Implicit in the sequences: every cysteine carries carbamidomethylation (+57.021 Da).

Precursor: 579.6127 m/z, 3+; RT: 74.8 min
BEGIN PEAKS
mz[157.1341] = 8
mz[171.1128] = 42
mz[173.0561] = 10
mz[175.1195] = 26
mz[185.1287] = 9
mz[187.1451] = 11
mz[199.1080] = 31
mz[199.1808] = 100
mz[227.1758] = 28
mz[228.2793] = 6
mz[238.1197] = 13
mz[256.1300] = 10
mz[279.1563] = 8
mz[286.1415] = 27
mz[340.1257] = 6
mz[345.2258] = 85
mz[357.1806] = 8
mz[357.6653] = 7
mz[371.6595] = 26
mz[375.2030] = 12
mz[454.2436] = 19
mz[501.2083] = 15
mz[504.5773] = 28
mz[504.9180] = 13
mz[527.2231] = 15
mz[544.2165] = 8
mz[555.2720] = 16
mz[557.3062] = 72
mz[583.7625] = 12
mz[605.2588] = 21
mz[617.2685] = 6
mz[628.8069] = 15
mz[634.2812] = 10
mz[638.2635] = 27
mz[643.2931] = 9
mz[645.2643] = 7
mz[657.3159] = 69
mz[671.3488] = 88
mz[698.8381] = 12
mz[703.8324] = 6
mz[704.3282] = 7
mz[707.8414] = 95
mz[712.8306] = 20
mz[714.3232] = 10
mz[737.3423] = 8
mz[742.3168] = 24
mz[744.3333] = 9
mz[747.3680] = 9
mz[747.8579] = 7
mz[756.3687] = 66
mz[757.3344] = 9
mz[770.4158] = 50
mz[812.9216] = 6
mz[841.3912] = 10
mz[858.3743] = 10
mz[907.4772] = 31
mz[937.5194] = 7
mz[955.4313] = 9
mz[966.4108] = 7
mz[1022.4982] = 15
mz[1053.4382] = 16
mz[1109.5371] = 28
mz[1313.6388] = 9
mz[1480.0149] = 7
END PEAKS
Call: DGLALTLSNDVHGN(-nh3)DGR
Estimated confidence: very weak
Measured neutral mass: 1735.816 Da
Matched peaks:
BEGIN PEAKS
mz[157.1341] = 8 <none>
mz[171.1128] = 42 <none>
mz[173.0561] = 10 <b2>
mz[175.1195] = 26 <y1>
mz[185.1287] = 9 <none>
mz[187.1451] = 11 <none>
mz[199.1080] = 31 <none>
mz[199.1808] = 100 <none>
mz[227.1758] = 28 <none>
mz[228.2793] = 6 <none>
mz[238.1197] = 13 <none>
mz[256.1300] = 10 <none>
mz[279.1563] = 8 <none>
mz[286.1415] = 27 <b3>
mz[340.1257] = 6 <none>
mz[345.2258] = 85 <none>
mz[357.1806] = 8 <b4>
mz[357.6653] = 7 <none>
mz[371.6595] = 26 <none>
mz[375.2030] = 12 <none>
mz[454.2436] = 19 <none>
mz[501.2083] = 15 <y5>
mz[504.5773] = 28 <none>
mz[504.9180] = 13 <none>
mz[527.2231] = 15 <y10^2>
mz[544.2165] = 8 <none>
mz[555.2720] = 16 <none>
mz[557.3062] = 72 <none>
mz[583.7625] = 12 <y11^2>
mz[605.2588] = 21 <none>
mz[617.2685] = 6 <none>
mz[628.8069] = 15 <none>
mz[634.2812] = 10 <y12^2>
mz[638.2635] = 27 <y6>
mz[643.2931] = 9 <none>
mz[645.2643] = 7 <none>
mz[657.3159] = 69 <none>
mz[671.3488] = 88 <none>
mz[698.8381] = 12 <none>
mz[703.8324] = 6 <none>
mz[704.3282] = 7 <none>
mz[707.8414] = 95 <none>
mz[712.8306] = 20 <none>
mz[714.3232] = 10 <none>
mz[737.3423] = 8 <y7>
mz[742.3168] = 24 <none>
mz[744.3333] = 9 <b15-H2O^2>
mz[747.3680] = 9 <none>
mz[747.8579] = 7 <none>
mz[756.3687] = 66 <none>
mz[757.3344] = 9 <none>
mz[770.4158] = 50 <none>
mz[812.9216] = 6 <none>
mz[841.3912] = 10 <none>
mz[858.3743] = 10 <none>
mz[907.4772] = 31 <none>
mz[937.5194] = 7 <none>
mz[955.4313] = 9 <none>
mz[966.4108] = 7 <y9>
mz[1022.4982] = 15 <none>
mz[1053.4382] = 16 <y10>
mz[1109.5371] = 28 <none>
mz[1313.6388] = 9 <none>
mz[1480.0149] = 7 <none>
END PEAKS

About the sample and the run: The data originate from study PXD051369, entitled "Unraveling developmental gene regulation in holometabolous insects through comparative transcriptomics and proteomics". Sample: Bombyx mori. Sample conditions: material: whole animal; time: pupa, day 3 post-pupation; stage: pupa. Digestion was done with trypsin. Recorded with HCD fragmentation (instrument: Orbitrap Exploris 480).